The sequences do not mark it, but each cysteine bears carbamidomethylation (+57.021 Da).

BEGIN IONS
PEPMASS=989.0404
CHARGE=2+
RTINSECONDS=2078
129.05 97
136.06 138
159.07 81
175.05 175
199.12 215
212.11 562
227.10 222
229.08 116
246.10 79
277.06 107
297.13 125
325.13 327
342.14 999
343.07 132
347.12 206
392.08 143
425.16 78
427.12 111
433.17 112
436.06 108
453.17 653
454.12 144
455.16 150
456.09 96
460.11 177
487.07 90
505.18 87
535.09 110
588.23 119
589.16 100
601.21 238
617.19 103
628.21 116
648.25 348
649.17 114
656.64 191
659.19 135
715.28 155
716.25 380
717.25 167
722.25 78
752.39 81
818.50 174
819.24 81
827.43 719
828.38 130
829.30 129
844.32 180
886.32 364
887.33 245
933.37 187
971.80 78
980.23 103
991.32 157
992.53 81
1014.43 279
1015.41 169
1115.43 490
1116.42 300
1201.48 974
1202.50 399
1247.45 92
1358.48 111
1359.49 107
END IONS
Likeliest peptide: LLDLYGWTQGLGAQITAR via the M+1 peak (0.90); alternatively [Gln->pyro-Glu]-QVIPNLQPLFESPKLDR (0.05)
Formula: C90H142N24O26; Monoisotopic mass: 1975.0527 Da; Matched intensity: 42%; Bond coverage: 14 of 17; Order not shown by the fragments: G6-W7, G10-L11
Interpreted peaks for the leading candidate:
m/z 136.06: Y immonium
m/z 159.07: W immonium
m/z 175.05: y1
m/z 199.12: a2
m/z 227.10: b2
m/z 229.08: y2-17
m/z 246.10: y2
m/z 342.14: b3
m/z 347.12: y3
m/z 427.12: a4
m/z 455.16: b4
m/z 460.11: y4
m/z 588.23: y5
m/z 659.19: y6
m/z 716.25: y7
m/z 717.25: y7 iso1
m/z 886.32: y9
m/z 887.33: y9 iso1
m/z 980.23: precursor-17^2+
m/z 1014.43: y10
m/z 1015.41: y10 iso1
m/z 1115.43: y11
m/z 1116.42: y11 iso1
m/z 1358.48: y13
m/z 1359.49: y13 iso1

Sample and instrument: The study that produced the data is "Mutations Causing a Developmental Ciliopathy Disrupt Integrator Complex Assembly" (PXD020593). Species listed for the study: Drosophila melanogaster and Homo sapiens. Conditions of this sample: strain: S2. Protein cleavage by trypsin. Mass spectrometer: Orbitrap Fusion. Fragment tolerance: 0.5 m/z.